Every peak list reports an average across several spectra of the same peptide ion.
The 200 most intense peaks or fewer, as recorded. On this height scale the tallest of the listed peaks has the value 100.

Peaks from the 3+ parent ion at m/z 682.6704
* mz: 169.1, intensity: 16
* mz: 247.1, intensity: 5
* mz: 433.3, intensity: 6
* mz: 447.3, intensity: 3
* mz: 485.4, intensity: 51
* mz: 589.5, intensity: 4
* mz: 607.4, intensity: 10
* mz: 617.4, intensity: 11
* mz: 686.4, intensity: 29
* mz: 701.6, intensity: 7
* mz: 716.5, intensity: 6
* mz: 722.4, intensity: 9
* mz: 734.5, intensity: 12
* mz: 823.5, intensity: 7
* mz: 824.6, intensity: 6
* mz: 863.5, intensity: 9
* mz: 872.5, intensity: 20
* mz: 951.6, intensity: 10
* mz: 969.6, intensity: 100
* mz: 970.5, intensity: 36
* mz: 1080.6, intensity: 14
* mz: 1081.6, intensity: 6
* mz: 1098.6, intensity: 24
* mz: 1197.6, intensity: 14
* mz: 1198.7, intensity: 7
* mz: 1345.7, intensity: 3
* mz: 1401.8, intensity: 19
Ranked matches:
1. VDPSFVGFVEPWTEHATK	90%
Modified residues: none; Bond coverage: 6 of 17; Order not fixed by the main ion series: V1-V6, G7-F8, T13-K18
Explained peaks: y(8)++ (485.4), a(6)+ (617.4), y(6)+ (686.4), y(12)++ (701.6), b(13)-H2O++ (722.4), y(7)+ (872.5), y(8)-H2O+ (951.6), y(8)+ (969.6), y(8)+ isotope (970.5), y(9)-H2O+ (1080.6), y(9)+ (1098.6), y(10)+ (1197.6), y(10)+ isotope (1198.7), y(12)+ (1401.8)

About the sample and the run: The sample material stems from Zea mays. The method of fragmentation was HCD. The fragment scans are low resolution (about ±0.5 m/z).